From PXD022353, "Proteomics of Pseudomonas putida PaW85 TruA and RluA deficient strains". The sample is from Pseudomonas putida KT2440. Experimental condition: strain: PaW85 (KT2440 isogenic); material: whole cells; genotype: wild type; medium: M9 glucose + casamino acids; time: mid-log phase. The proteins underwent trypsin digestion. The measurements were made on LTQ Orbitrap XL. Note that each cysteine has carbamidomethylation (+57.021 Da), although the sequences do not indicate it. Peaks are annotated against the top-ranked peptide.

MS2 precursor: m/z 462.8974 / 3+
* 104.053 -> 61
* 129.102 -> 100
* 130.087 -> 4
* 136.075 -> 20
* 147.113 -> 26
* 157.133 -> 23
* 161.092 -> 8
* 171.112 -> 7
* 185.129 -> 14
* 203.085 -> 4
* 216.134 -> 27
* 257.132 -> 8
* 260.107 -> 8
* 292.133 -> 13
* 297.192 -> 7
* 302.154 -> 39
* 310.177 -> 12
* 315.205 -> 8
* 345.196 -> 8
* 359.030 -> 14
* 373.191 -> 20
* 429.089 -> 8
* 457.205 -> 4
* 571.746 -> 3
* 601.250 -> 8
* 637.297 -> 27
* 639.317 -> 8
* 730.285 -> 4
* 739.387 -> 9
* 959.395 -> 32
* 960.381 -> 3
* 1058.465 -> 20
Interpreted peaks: y1 +K at 147.113 | y2 +Y at 310.177 | y4 +CM at 601.250 | y5 +E at 730.285 | y7 +TQ at 959.395 | y8 +V at 1058.465 | y10(2+) +SK at 637.297 | y1-H2O at 129.102 | y1-NH3 at 130.087 | internal SKV-H2O at 297.192 | internal SKV at 315.205 | M immonium at 104.053 | Y immonium at 136.075
Peptide: LSKVTQECMYK (secure)
Mods: only the fixed ones | Chemical formula: C59H99N15O19S2 | Monoisotopic mass: 1385.6683 Da | Mass error: +1.5 ppm | Backbone bonds with an ion: 7 of 10 | Protein match: Methionine aminopeptidase (map, Q88MI1) | Protein positions: 124-134 | Species: Pseudomonas putida | Order taken from the database: S2-K3, T5-Q6, C8-M9